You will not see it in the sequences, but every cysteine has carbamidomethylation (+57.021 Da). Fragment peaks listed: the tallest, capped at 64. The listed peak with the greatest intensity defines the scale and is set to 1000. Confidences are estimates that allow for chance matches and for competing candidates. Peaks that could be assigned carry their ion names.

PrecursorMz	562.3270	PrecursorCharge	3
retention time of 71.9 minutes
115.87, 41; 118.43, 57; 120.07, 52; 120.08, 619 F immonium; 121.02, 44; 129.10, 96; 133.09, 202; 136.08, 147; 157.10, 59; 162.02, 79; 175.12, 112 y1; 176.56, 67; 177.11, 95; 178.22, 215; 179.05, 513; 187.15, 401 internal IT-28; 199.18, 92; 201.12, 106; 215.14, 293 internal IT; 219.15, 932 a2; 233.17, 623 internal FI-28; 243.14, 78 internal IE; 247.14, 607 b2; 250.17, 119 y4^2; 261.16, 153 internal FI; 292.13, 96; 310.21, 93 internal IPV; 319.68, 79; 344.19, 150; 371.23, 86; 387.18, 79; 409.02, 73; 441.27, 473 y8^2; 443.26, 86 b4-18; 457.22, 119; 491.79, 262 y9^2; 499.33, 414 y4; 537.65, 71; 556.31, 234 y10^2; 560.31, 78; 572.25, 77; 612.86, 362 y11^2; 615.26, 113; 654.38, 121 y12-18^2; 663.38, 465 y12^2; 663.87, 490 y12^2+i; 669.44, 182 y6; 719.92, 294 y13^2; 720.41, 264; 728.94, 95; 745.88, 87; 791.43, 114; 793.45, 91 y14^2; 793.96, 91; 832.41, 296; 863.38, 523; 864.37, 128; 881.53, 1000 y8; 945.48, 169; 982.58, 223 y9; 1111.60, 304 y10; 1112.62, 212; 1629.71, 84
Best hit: VFITIETPDGIPVKR
Chance of being right: 99%
Modified residues: none
Chemical formula: C78H129N19O22
Monoisotopic mass: 1683.9560 Da
Precursor mass error: +1.9 ppm
Intensity explained: 65%
Bond coverage: 10 of 14
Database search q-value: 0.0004
Protein match: Complement C3 (C3, Q2UVX4)
Neutral mass: 1683.959 Da
Order taken from the database: P8-D9, G10-I11, P12-K14

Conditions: Taxonomy: Mus musculus. Recorded for this sample: strain: MIN6; material: small extracellular vesicles from beta cells. The proteins were cleaved with trypsin. Peptides were fragmented with HCD and the spectra were recorded on Orbitrap Fusion Lumos.